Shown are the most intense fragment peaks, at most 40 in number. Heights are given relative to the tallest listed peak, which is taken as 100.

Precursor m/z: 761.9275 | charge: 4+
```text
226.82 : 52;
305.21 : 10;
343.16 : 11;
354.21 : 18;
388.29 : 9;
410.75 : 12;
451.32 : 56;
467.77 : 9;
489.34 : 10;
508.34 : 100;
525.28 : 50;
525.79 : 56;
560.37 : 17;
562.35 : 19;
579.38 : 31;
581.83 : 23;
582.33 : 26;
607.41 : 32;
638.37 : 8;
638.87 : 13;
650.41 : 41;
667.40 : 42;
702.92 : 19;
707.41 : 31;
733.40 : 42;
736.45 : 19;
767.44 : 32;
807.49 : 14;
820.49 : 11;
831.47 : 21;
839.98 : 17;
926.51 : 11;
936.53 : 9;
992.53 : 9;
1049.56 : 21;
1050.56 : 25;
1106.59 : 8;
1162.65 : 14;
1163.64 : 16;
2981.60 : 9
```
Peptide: [TMTpro]-EIADPAK[TMTpro]AEQW[Trp->Kynurenin]MLDALAQK[TMTpro] - highly likely, 85%
Mods: a TMTpro tag on the N-terminus, a TMTpro tag on K7, oxidation to kynurenine on W11 and a TMTpro tag on K19
Elemental formula: C117[13C]21H225N27[15N]6O40S
Mass error: -0.8 ppm
Explained intensity: 33%
Protein's organism: Bdellovibrio bacteriovorus
Observed mass: 3043.681 Da
Order not shown by the fragments: E1-D4, P5-K7, M12-L16
Fragment ions: 451.32 is y1+, 579.38 is y2+, 650.41 is y3+, 733.40 is b4+, 667.40 is b7++, 702.92 is b8++, 767.44 is b9++, 831.47 is b10++, 926.51 is b11++, 562.35 is y2-NH3+, 305.21 is tag ion

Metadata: The digestion used trypsin. The mass spectrometer used for acquisition was Orbitrap Fusion Lumos.